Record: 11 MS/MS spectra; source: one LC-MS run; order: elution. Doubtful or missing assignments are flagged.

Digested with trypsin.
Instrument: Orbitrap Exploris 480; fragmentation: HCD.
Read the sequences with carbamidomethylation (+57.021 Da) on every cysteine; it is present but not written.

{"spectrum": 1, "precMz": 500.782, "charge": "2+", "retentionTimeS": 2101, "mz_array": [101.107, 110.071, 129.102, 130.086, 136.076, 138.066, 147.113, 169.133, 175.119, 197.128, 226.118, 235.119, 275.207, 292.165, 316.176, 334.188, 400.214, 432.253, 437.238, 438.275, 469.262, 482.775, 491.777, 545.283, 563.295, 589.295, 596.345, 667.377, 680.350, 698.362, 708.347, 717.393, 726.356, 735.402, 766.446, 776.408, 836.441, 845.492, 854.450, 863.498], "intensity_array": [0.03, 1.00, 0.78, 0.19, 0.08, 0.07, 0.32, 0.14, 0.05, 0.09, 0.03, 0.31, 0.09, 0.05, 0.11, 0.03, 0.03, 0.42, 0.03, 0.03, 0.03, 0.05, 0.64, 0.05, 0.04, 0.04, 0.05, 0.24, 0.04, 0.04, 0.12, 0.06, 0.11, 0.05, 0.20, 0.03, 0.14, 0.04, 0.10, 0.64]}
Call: HPVAGTYKK, probability 99%
Elemental formula: C46H73N13O12; Calculated monoisotopic mass: 999.5502 Da
Annotated peaks: immonium K (101.107) | immonium H (110.071) | y(1)-H2O+ (129.102) | y(1)-NH3+ (130.086) | immonium Y (136.076) | y(1)+ (147.113) | internal PV-CO (169.133) | internal PV (197.128) | b(2)+ (235.119) | y(2)+ (275.207) | internal YK (292.165) | b(3)-H2O+ (316.176) | b(3)+ (334.188) | y(8)++ (432.253) | y(3)+ (438.275) | precursor-H2O++ (491.777) | b(6)-H2O+ (545.283) | b(6)+ (563.295) | internal PVAGTY (589.295) | y(5)+ (596.345) | y(6)+ (667.377) | a(7)+ (698.362) | b(7)-H2O+ (708.347) | b(7)+ (726.356) | y(7)+ (766.446) | b(8)-H2O+ (836.441) | y(8)-H2O+ (845.492) | b(8)+ (854.450) | y(8)+ (863.498)

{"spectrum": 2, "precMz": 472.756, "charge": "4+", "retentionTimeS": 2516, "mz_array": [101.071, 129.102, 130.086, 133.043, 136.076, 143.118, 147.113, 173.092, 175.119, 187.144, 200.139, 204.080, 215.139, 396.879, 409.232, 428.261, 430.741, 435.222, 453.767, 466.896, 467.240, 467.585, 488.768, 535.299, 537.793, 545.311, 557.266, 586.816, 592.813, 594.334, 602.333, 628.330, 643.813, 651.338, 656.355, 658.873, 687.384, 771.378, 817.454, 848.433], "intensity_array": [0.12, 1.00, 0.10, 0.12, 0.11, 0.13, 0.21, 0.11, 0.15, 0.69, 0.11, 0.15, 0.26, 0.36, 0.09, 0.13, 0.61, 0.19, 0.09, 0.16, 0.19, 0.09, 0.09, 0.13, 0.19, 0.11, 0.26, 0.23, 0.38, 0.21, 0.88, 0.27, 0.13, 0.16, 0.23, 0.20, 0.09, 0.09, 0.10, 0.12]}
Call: VANETSVIAEKAN[Deamidated]DIKGK, probability 75%
Annotated peaks: y(1)-H2O+ (129.102) | y(1)-NH3+ (130.086) | a(2)+ (143.118) | y(1)+ (147.113) | y(10)++ (537.793) | y(11)++ (594.334) | y(13)++ (687.384)

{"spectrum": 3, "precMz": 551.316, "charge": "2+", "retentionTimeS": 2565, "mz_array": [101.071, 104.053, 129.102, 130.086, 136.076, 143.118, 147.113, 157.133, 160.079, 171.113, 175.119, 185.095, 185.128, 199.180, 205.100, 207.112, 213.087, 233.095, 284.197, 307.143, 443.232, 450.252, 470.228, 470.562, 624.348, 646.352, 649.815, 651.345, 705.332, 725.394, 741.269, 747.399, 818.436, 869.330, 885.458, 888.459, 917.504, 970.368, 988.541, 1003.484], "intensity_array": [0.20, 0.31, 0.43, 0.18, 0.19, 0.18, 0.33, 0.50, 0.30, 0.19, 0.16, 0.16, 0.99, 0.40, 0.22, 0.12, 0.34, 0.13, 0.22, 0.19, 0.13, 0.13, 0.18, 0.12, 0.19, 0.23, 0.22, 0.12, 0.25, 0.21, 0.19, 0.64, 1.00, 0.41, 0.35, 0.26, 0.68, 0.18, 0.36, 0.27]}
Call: IAVATNSGQIK, probability 99%
Elemental formula: C47H84N14O16; Calculated monoisotopic mass: 1100.6190 Da
Annotated peaks: immonium Q (101.071) | y(1)-H2O+ (129.102) | y(1)-NH3+ (130.086) | internal AV-CO (143.118) | y(1)+ (147.113) | a(2)+ (157.133) | internal AV (171.113) | b(2)+ (185.128) | b(3)+ (284.197) | y(9)-H2O++ (450.252) | y(6)+ (646.352) | y(7)+ (747.399) | y(8)+ (818.436) | y(9)+ (917.504) | y(10)+ (988.541)

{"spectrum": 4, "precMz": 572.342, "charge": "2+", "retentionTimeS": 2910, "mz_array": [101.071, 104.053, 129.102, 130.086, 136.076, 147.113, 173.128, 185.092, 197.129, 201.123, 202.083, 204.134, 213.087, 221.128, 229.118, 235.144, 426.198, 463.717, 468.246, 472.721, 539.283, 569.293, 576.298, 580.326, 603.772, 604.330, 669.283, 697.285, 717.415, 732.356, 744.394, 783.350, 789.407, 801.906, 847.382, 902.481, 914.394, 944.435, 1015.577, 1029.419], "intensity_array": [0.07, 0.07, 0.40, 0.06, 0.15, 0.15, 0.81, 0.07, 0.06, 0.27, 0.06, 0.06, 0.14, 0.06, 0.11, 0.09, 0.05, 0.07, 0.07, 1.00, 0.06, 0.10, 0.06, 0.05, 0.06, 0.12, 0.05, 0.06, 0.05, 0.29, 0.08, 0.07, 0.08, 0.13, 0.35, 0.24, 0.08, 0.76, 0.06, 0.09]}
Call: KIINVLGSDGK, probability 90%
Elemental formula: C50H90N14O16; Calculated monoisotopic mass: 1142.6659 Da
Annotated peaks: y(1)-H2O+ (129.102) | y(1)-NH3+ (130.086) | y(1)+ (147.113) | y(2)+ (204.134) | y(6)+ (576.298) | y(8)+ (789.407) | y(10)+ (1015.577)

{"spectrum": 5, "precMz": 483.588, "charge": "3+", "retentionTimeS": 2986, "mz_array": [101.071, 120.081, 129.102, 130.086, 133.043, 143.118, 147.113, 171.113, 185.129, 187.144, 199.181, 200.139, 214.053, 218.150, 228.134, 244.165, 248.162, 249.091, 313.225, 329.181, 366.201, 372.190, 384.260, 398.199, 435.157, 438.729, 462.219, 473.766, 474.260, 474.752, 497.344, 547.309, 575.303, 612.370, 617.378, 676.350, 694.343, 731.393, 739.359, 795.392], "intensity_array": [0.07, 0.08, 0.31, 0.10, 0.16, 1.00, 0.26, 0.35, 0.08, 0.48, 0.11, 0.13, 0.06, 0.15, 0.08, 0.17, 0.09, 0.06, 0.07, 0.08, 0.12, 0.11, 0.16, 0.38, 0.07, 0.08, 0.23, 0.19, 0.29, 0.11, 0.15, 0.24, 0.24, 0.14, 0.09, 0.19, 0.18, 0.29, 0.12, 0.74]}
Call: KAIALDCTIDEAK selected as M+1, probability 99%
Elemental formula: C61H106N16O22S; Calculated monoisotopic mass: 1446.7388 Da
Annotated peaks: y(1)-H2O+ (129.102) | y(1)-NH3+ (130.086) | immonium C(cam) (133.043) | y(1)+ (147.113) | b(2)+ (200.139) | y(2)+ (218.150) | b(3)+ (313.225) | y(3)-H2O+ (329.181) | b(4)+ (384.260) | y(4)+ (462.219) | b(5)+ (497.344) | y(5)+ (575.303) | b(6)+ (612.370) | y(6)+ (676.350)

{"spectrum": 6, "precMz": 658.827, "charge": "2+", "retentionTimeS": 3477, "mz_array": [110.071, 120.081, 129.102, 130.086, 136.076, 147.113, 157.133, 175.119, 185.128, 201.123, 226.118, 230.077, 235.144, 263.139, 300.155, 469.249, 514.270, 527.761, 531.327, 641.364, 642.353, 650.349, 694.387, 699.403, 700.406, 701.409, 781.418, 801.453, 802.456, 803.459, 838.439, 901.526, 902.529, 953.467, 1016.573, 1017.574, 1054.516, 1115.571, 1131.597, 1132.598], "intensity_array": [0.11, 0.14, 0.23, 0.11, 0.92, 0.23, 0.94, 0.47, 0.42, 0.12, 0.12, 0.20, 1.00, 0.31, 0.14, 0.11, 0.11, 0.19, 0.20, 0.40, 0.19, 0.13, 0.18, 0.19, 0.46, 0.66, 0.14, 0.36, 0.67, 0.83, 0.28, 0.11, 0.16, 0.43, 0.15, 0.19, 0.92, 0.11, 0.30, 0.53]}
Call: YVTN[Deamidated]GSYAATLR, probability 99%
Elemental formula: C58H89N15O20; Calculated monoisotopic mass: 1315.6408 Da
Annotated peaks: immonium Y (136.076) | y(1)+ (175.119) | a(2)+ (235.144) | b(2)+ (263.139) | y(10)++ (527.761) | y(5)+ (531.327) | y(6)+ (694.387) | y(7)+ (781.418) | y(8)+ (838.439) | y(9)+ (953.467) | y(10)+ (1054.516)

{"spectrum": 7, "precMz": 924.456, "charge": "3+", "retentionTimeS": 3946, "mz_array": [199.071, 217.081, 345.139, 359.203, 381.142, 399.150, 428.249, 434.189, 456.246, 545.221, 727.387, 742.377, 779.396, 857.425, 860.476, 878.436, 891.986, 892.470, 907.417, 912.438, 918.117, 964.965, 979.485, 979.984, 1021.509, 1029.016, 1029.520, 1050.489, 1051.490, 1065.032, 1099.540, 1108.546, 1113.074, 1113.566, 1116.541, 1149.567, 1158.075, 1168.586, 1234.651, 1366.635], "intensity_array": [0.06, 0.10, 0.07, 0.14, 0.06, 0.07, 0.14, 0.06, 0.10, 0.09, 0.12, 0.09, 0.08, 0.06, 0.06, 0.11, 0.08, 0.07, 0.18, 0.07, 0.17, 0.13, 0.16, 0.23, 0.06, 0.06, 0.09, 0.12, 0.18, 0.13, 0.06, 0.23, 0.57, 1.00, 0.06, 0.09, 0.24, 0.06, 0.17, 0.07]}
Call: EASEQPAVAEGDKLIDTHGAYLDSPR selected as M+2, probability 60%
Annotated peaks: internal SEQ (345.139) | y(3)+ (359.203) | b(4)-H2O+ (399.150) | b(5)+ (545.221) | y(8)+ (878.436) | y(18)++ (979.485) | y(18)++ M+1 (979.984) | y(19)++ (1029.016) | y(19)++ M+1 (1029.520) | y(10)+ (1116.541) | y(22)-NH3++ (1168.586)

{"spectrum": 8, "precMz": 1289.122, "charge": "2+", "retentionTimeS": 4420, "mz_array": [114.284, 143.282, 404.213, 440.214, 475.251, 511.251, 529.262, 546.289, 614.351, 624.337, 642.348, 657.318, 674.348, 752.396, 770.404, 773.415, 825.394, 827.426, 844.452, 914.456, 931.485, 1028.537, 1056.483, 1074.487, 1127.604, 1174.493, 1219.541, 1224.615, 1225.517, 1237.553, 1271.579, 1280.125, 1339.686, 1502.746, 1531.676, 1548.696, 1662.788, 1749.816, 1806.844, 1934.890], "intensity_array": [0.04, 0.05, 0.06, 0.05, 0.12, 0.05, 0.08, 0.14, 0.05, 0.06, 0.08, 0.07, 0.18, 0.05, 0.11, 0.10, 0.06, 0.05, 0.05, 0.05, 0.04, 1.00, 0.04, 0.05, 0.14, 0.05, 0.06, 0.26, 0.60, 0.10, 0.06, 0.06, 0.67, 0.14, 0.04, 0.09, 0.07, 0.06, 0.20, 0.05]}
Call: LASEAGLQGSCYPDVPSAVQAAQEK selected as M+1, probability 99%
Elemental formula: C109H174N30O40S; Calculated monoisotopic mass: 2575.2224 Da
Annotated peaks: y(3)+ (404.213) | y(4)+ (475.251) | b(6)-H2O+ (511.251) | b(6)+ (529.262) | y(5)+ (546.289) | a(7)+ (614.351) | b(7)-H2O+ (624.337) | b(7)+ (642.348) | y(6)-NH3+ (657.318) | y(6)+ (674.348) | b(8)-H2O+ (752.396) | b(8)+ (770.404) | y(7)+ (773.415) | b(9)+ (827.426) | y(8)+ (844.452) | b(10)+ (914.456) | y(9)+ (931.485) | y(10)+ (1028.537) | b(11)-H2O+ (1056.483) | b(11)+ (1074.487) | y(11)+ (1127.604) | b(12)-H2O+ (1219.541) | y(12)-H2O+ (1224.615) | b(12)+ (1237.553) | y(13)+ (1339.686) | y(14)+ (1502.746) | b(15)-NH3+ (1531.676) | b(15)+ (1548.696) | y(15)+ (1662.788) | y(16)+ (1749.816) | y(17)+ (1806.844) | y(18)+ (1934.890)

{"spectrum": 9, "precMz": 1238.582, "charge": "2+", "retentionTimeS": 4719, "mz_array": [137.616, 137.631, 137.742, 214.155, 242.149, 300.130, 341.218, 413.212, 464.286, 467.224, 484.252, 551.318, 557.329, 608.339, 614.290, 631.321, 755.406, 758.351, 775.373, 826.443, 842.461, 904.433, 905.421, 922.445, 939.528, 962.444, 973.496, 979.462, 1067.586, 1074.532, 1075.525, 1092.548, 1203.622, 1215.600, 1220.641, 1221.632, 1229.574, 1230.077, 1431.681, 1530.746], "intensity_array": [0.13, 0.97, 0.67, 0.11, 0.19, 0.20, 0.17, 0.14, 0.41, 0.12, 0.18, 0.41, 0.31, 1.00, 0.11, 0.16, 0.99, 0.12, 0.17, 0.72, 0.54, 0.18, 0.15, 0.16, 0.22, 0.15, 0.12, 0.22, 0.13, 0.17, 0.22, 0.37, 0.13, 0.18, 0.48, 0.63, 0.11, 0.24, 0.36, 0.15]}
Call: QLVAN[Deamidated]GCMAVSEGANMPSTPEAIK, probability 75%
Annotated peaks: a(2)+ (214.155) | b(2)+ (242.149) | b(3)+ (341.218) | y(5)+ (557.329) | y(8)+ (842.461) | y(9)+ (973.496) | y(12)+ (1215.600) | precursor-H2O++ (1229.574) | precursor-H2O++ M+1 (1230.077) | y(14)+ (1431.681) | y(15)+ (1530.746)

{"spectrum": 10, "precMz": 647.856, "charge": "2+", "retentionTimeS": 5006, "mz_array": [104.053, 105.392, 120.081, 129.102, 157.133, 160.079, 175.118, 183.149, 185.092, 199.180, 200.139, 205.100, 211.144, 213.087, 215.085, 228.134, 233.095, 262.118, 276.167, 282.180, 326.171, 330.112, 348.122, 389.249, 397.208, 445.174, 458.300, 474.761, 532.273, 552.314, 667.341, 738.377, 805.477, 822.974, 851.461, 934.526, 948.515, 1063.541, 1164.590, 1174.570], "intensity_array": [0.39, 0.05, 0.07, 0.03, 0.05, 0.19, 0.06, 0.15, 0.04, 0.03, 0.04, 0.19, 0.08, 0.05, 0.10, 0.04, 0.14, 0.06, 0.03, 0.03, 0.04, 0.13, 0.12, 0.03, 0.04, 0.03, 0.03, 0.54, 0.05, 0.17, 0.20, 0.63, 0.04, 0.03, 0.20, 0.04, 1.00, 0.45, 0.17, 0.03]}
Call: FNVEYLAPTLK, probability 60%
Annotated peaks: immonium F (120.081) | y(1)-H2O+ (129.102) | b(2)+ (262.118) | y(4)+ (458.300) | y(7)+ (805.477) | y(8)+ (934.526)

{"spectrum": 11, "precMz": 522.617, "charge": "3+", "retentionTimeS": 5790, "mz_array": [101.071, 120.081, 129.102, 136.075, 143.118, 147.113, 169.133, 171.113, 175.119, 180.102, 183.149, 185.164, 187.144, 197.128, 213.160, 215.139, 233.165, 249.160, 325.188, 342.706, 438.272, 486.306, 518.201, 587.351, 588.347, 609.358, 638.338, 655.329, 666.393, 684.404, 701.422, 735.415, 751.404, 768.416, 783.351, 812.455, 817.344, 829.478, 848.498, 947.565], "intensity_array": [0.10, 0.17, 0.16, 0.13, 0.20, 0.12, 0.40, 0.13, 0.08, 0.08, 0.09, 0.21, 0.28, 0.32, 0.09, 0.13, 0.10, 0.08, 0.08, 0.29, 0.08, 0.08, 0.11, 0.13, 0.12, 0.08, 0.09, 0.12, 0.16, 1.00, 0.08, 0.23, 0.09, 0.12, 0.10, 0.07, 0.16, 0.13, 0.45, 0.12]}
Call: LVPINLVADICGN[Ammonia-loss]GK, probability 35%
Annotated peaks: y(1)-H2O+ (129.102) | y(1)+ (147.113) | a(2)+ (185.164) | b(2)+ (213.160) | y(5)+ (518.201) | y(8)+ (817.344)